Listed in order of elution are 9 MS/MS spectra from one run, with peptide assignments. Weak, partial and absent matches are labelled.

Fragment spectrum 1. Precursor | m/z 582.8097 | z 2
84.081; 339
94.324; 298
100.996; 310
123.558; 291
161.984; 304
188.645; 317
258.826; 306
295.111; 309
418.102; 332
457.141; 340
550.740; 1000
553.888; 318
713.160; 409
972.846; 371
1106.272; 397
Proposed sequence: no confident match
Neutral mass: 1163.605 Da

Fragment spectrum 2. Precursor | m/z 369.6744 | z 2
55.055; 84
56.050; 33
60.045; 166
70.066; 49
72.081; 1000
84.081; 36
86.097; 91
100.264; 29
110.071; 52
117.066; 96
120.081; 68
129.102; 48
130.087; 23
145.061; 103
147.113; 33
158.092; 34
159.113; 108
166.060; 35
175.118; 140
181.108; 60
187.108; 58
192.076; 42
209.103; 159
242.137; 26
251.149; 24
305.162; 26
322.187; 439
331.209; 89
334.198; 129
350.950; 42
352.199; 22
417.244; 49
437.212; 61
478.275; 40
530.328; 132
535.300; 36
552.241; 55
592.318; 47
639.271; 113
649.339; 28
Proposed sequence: no reliable match
Neutral mass: 737.334 Da

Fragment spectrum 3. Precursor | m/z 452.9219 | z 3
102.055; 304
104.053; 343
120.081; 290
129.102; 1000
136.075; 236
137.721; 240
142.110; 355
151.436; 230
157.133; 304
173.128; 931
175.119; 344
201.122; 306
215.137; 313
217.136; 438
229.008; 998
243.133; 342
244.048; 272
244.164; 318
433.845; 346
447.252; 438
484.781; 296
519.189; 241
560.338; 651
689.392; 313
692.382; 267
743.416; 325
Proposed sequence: no reliable match
Neutral mass: 1355.744 Da

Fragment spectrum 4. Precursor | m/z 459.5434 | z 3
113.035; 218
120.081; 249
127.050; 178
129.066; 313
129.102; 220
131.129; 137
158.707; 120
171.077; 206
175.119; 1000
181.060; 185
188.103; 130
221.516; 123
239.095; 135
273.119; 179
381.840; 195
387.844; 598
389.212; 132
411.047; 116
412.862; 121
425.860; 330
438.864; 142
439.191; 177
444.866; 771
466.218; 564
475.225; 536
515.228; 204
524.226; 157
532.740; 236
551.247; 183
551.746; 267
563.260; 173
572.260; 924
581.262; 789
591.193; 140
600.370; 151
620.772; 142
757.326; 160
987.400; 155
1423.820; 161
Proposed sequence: no reliable match
Neutral mass: 1375.608 Da

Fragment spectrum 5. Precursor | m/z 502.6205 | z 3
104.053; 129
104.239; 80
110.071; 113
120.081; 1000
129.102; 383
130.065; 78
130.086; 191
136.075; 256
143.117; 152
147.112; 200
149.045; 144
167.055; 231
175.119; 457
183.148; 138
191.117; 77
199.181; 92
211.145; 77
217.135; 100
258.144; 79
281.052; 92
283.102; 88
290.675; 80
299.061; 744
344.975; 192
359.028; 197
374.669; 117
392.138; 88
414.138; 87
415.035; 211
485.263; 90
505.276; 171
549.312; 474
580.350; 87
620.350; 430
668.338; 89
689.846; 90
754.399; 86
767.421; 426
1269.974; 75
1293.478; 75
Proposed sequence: EKTGIPIFAGGFIR
Probability: 0.90
Runners-up: none
Theoretical neutral mass: 1504.8402 Da
Neutral mass: 1504.840 Da
Assignments:
175.119  y1
549.312  y5
620.350  y6
767.421  y7
258.144  b2
120.081  imm. F

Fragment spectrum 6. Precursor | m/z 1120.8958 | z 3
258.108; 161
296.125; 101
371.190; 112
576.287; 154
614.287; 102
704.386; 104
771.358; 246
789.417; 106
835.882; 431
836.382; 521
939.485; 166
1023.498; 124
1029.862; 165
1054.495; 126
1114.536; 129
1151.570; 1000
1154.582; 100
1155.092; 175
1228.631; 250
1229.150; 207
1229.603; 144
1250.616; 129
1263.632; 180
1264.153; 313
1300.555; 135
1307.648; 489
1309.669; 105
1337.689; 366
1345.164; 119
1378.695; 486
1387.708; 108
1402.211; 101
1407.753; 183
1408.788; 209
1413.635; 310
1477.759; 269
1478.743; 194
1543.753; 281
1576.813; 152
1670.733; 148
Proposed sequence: unknown
Neutral mass: 3359.666 Da

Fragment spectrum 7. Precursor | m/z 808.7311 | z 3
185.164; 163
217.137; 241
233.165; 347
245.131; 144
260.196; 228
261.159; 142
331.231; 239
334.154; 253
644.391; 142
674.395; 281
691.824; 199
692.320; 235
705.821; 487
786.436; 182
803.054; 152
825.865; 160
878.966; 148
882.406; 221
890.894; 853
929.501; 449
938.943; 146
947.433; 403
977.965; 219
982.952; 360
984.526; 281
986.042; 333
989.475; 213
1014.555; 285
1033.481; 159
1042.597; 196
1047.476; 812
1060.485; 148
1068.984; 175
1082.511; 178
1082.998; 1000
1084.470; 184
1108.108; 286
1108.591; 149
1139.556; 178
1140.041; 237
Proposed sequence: no reliable match
Neutral mass: 2423.171 Da

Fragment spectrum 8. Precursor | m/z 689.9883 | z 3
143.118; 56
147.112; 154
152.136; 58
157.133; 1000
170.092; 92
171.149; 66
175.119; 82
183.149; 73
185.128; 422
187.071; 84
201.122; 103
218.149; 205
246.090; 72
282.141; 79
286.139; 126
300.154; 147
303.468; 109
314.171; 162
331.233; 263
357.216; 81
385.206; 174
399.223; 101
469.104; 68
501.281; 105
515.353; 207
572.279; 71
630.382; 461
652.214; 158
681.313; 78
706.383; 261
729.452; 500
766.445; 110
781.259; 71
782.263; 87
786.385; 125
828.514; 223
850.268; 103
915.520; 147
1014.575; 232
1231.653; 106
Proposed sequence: unknown
Neutral mass: 2066.943 Da

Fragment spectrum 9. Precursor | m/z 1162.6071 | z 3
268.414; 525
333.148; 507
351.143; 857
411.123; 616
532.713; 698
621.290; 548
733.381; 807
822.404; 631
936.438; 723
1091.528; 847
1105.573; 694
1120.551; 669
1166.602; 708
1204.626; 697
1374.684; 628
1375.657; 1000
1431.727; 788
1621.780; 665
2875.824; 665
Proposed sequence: unassigned
Neutral mass: 3484.799 Da

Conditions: Sampled organism(s): Bacillus atrophaeus ATCC 9372. Sample conditions: strain: ATCC 9372; material: spores; extract: SDS-PAGE single band, trypsin digest. The enzyme used for digestion was trypsin. Source instrument: Q Exactive HF.